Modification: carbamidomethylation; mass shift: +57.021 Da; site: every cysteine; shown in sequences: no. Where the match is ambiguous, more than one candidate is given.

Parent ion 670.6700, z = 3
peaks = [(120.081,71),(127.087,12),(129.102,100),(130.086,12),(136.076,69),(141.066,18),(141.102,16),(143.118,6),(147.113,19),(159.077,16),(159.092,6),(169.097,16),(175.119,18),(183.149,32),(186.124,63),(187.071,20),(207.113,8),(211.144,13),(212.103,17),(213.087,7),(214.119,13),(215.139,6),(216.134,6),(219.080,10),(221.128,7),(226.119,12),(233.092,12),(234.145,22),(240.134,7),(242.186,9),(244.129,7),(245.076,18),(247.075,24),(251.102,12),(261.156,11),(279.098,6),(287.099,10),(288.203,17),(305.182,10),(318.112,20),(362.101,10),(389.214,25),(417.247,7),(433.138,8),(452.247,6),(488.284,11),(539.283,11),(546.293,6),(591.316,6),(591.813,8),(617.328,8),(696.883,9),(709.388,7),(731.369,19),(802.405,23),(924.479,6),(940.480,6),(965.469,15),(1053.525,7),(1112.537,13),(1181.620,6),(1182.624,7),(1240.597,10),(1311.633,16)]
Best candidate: NVDELKAQFYANAEELR
Confidence: very strong
Could also be: -
PTMs: none
Fragment annotation: {"y1": 175.119, "y2": 288.203, "y3": 417.247, "y4": 546.293, "y5": 617.328, "y6": 731.369, "y7": 802.405, "y8": 965.469, "y9": 1112.537, "y10": 1240.597, "y11": 1311.633, "b2": 214.119, "a2": 186.124, "imm. F": 120.081, "imm. Y": 136.076}

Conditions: Peptides were produced with trypsin as the protease. The peptides were measured on Q Exactive.